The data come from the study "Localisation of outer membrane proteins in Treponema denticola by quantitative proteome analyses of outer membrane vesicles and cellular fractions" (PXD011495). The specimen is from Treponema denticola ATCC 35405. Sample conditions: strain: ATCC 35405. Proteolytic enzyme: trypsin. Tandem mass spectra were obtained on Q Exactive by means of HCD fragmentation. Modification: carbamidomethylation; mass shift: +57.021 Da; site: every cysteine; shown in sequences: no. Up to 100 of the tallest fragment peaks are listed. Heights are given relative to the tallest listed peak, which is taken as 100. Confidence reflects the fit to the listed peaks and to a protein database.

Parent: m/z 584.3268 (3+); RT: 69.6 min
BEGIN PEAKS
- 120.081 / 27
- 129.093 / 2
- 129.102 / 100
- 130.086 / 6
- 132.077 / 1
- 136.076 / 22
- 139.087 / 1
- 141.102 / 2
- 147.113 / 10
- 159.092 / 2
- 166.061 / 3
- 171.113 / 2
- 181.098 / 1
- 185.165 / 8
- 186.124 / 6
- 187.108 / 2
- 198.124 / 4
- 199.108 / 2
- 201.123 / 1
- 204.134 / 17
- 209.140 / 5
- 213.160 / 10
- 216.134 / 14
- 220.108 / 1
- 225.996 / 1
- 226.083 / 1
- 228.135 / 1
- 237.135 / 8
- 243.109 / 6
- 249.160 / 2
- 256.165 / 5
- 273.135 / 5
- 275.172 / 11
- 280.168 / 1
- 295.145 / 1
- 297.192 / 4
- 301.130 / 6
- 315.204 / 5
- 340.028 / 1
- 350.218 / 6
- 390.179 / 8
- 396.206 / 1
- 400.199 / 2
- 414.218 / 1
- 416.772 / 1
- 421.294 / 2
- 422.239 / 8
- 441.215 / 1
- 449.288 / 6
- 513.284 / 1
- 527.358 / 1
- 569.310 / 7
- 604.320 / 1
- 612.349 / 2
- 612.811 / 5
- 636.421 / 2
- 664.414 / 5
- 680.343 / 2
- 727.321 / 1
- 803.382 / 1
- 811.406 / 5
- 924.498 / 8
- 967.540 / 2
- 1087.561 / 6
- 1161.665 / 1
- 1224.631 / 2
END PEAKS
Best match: SKVIVHYINQFFAGK
Confidence: 0.99
Not ruled out: none in contention
PTMs: none
Molecular formula: C84H127N21O20
Monoisotopic mass: 1749.9566 Da
Precursor error: +1.1 ppm
Cleavages seen: 11 of 14
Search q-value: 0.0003
Species: Treponema denticola
Precursor neutral mass: 1749.959 Da
Peak assignments: Imm-F at 120.08, y1-H2O at 129.10, y1-NH3 at 130.09, Imm-Y at 136.08, y1 at 147.11, int. VI-CO at 185.17, y2-H2O at 186.12, y2-NH3 at 187.11, b2-H2O at 198.12, b2-NH3 at 199.11, y2 at 204.13, int. VH-CO at 209.14, int. VI at 213.16, b2 at 216.13, int. IN at 228.14, int. VH at 237.14, int. NQ at 243.11, int. HY-CO at 273.14, y3 at 275.17, int. FF at 295.15, b3-H2O at 297.19, int. HY at 301.13, b3 at 315.20, int. IVH at 350.22, int. NQF at 390.18, int. VHY at 400.20, int. HYI at 414.22, y4 at 422.24, int. VIVH at 449.29, int. IVHY at 513.28, b5 at 527.36, y5 at 569.31, y10++ at 612.81, a6 at 636.42, b6 at 664.41, y6-NH3 at 680.34, y7 at 811.41, y8 at 924.50, y9 at 1087.56, y10 at 1224.63